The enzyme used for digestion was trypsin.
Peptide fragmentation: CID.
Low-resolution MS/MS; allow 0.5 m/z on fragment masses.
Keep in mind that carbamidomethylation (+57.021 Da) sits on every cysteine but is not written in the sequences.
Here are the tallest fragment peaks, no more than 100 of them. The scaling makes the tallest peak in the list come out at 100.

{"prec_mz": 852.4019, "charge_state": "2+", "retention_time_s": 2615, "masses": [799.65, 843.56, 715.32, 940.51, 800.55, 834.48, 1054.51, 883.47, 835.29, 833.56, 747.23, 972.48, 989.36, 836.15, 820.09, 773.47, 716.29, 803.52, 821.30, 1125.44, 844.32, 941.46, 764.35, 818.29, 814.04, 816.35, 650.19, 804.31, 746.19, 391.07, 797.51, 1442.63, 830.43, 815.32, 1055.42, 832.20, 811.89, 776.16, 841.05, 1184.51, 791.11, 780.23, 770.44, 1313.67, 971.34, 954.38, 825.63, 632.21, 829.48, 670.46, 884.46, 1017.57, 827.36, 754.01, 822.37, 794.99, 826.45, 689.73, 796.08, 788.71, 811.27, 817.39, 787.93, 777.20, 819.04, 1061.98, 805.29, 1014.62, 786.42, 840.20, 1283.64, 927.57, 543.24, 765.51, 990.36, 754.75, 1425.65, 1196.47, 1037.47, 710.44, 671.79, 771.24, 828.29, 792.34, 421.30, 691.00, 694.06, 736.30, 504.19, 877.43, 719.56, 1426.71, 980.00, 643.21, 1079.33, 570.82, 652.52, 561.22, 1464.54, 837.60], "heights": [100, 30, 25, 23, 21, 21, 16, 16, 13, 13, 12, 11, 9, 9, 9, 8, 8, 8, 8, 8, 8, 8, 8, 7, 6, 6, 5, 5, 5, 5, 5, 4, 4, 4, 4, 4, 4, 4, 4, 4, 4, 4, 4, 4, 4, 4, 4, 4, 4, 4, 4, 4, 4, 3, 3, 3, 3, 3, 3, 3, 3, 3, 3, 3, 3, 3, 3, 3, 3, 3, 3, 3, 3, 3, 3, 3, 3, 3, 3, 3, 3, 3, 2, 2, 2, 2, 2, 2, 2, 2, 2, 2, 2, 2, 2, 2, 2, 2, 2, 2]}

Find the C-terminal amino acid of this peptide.
It is arginine (R).

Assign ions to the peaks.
[(799.65, "y16-H2O++"), (843.56, "prec-H2O++"), (715.32, "y6"), (940.51, "y9"), (1054.51, "y10"), (883.47, "y8"), (747.23, "b8-NH3"), (972.48, "b11-NH3"), (989.36, "b11"), (773.47, "y15++"), (716.29, "y6 isotope"), (1125.44, "y11"), (941.46, "y9 isotope"), (650.19, "b7"), (746.19, "b8-H2O"), (1442.63, "b15"), (1055.42, "y10 isotope"), (1313.67, "b14"), (971.34, "b11-H2O"), (632.21, "b7-H2O"), (884.46, "y8 isotope"), (786.42, "y7"), (1283.64, "y13"), (990.36, "b11 isotope"), (1425.65, "b15-NH3"), (1037.47, "y10-NH3"), (736.30, "a8"), (504.19, "y4"), (1426.71, "b15-NH3 isotope"), (561.22, "b6-H2O")]

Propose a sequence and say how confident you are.
SAFDSAANGPAPNIESR
Probability: 0.99

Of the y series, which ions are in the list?
y4, y6, y7, y8, y9, y10, y11, y13 and y15.

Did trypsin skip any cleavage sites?
None were missed.